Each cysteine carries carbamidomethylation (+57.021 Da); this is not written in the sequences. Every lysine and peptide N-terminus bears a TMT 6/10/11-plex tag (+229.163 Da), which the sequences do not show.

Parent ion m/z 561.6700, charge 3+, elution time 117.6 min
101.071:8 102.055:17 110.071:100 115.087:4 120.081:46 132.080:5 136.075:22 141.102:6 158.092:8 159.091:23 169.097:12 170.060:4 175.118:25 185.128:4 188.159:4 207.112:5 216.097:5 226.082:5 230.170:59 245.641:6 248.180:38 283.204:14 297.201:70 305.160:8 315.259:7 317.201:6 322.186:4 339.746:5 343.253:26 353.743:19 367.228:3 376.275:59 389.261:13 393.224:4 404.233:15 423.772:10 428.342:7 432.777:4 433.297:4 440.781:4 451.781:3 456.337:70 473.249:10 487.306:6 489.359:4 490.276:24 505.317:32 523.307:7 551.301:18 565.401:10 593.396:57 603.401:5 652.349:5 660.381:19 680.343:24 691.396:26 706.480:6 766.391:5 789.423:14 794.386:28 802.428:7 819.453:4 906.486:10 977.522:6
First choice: LIHLASQWEK - 0.99
Mods: only the fixed ones; Bond coverage: 9 of 9; Taxon: Mus musculus; Order not fixed by the main ion series: none
Assignments: y1 +K 376.28, y2 +E 505.32, y3 +W 691.40, y4 +Q 819.45, y5 +S 906.49, y6 +A 977.52, b1 +L 343.25, b2 +I 456.34, b3 +H 593.40, b3++ 297.20, b4 +L 706.48, b4++ 353.74, b5++ +A 389.26, b6++ +S 432.78, y2-H2O 487.31, y4-NH3 802.43, b6-H2O++ 423.77, a1 315.26, a2 428.34, a3 565.40, internal LA 185.13, internal SQ 216.10, internal HLA 322.19, imm(Q) 101.07, imm(E) 102.06, imm(H) 110.07, imm(W) 159.09, intact tag 230.17

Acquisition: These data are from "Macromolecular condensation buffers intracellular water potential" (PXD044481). Sample source (organism): Mus musculus. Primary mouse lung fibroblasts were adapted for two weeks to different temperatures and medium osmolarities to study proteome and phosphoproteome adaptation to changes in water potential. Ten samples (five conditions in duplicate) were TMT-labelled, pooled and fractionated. Experimental condition: material: primary lung fibroblasts; tmt channels: control, hypoosmotic, hyperosmotic, low temperature, high temperature (duplicates) mixed in one run. The peptides result from digestion with trypsin. The peptide ions were fragmented by HCD; the mass spectrometer was Q Exactive.